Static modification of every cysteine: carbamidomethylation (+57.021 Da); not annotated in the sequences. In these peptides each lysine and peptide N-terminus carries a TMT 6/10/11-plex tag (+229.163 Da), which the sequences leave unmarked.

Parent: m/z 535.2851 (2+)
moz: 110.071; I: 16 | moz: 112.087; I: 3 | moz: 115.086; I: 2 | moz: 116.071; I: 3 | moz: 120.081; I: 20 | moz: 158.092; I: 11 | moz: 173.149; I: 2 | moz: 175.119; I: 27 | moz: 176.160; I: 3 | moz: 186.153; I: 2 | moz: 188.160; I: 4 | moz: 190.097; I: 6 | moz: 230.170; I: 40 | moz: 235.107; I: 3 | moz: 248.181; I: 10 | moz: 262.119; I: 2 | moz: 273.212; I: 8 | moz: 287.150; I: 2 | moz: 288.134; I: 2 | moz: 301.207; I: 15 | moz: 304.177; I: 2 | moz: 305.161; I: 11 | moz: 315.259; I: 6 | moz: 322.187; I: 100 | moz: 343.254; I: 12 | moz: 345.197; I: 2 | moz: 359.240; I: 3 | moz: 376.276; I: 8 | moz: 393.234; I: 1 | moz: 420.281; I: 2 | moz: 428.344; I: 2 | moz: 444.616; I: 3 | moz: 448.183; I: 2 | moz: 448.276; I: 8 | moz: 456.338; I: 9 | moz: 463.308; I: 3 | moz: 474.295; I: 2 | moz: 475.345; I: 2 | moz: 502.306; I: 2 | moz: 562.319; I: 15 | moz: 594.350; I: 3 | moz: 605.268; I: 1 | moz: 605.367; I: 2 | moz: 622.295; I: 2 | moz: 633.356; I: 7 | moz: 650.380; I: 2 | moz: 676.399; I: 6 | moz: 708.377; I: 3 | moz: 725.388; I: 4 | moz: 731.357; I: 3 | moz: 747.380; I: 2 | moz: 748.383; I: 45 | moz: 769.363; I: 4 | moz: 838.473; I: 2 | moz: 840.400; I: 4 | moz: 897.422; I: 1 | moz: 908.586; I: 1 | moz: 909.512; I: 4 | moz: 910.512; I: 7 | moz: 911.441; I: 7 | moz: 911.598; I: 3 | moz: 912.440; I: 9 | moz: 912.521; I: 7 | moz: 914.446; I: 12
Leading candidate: AFNADFR
Conf.: very high, 99%
PTMs: only the fixed ones
Matched intensity: 64%
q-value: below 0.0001
Neutral mass: 1068.556 Da
Stretches of unproven order: none
Ion assignments:
moz: 110.071; I: 16; id: ? | moz: 112.087; I: 3; id: immonium R-NH3 | moz: 115.086; I: 2; id: ? | moz: 116.071; I: 3; id: ? | moz: 120.081; I: 20; id: immonium F | moz: 158.092; I: 11; id: y1-NH3 | moz: 173.149; I: 2; id: ? | moz: 175.119; I: 27; id: y1 | moz: 176.160; I: 3; id: ? | moz: 186.153; I: 2; id: ? | moz: 188.160; I: 4; id: ? | moz: 190.097; I: 6; id: ? | moz: 230.170; I: 40; id: tag ion | moz: 235.107; I: 3; id: ? | moz: 248.181; I: 10; id: ? | moz: 262.119; I: 2; id: internal-FN | moz: 273.212; I: 8; id: a1 | moz: 287.150; I: 2; id: ? | moz: 288.134; I: 2; id: ? | moz: 301.207; I: 15; id: b1 | moz: 304.177; I: 2; id: y2-H2O | moz: 305.161; I: 11; id: y2-NH3 | moz: 315.259; I: 6; id: ? | moz: 322.187; I: 100; id: y2 | moz: 343.254; I: 12; id: ? | moz: 345.197; I: 2; id: ? | moz: 359.240; I: 3; id: ? | moz: 376.276; I: 8; id: ? | moz: 393.234; I: 1; id: ? | moz: 420.281; I: 2; id: a2 | moz: 428.344; I: 2; id: ? | moz: 444.616; I: 3; id: ? | moz: 448.183; I: 2; id: internal-FNAD | moz: 448.276; I: 8; id: b2 | moz: 456.338; I: 9; id: ? | moz: 463.308; I: 3; id: ? | moz: 474.295; I: 2; id: ? | moz: 475.345; I: 2; id: ? | moz: 502.306; I: 2; id: ? | moz: 562.319; I: 15; id: b3 | moz: 594.350; I: 3; id: ? | moz: 605.268; I: 1; id: y5-NH3 | moz: 605.367; I: 2; id: ? | moz: 622.295; I: 2; id: y5 | moz: 633.356; I: 7; id: b4 | moz: 650.380; I: 2; id: ? | moz: 676.399; I: 6; id: ? | moz: 708.377; I: 3; id: ? | moz: 725.388; I: 4; id: ? | moz: 731.357; I: 3; id: b5-NH3 | moz: 747.380; I: 2; id: ? | moz: 748.383; I: 45; id: b5 | moz: 769.363; I: 4; id: y6 | moz: 838.473; I: 2; id: ? | moz: 840.400; I: 4; id: ? | moz: 897.422; I: 1; id: ? | moz: 908.586; I: 1; id: ? | moz: 909.512; I: 4; id: ? | moz: 910.512; I: 7; id: ? | moz: 911.441; I: 7; id: ? | moz: 911.598; I: 3; id: ? | moz: 912.440; I: 9; id: ? | moz: 912.521; I: 7; id: ? | moz: 914.446; I: 12; id: ?

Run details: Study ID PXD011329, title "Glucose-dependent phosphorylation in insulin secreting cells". Source organism: Rattus norvegicus. Conditions of this sample: strain: INS-1E; material: cell lysate; medium: Krebs-Ringer bicarbonate HEPES buffer; multiplexed conditions: high glucose 16.7 mM and low glucose 2.5 mM at 5, 30 and 60 min. The protease here was trypsin. Data acquired on LTQ Orbitrap Elite.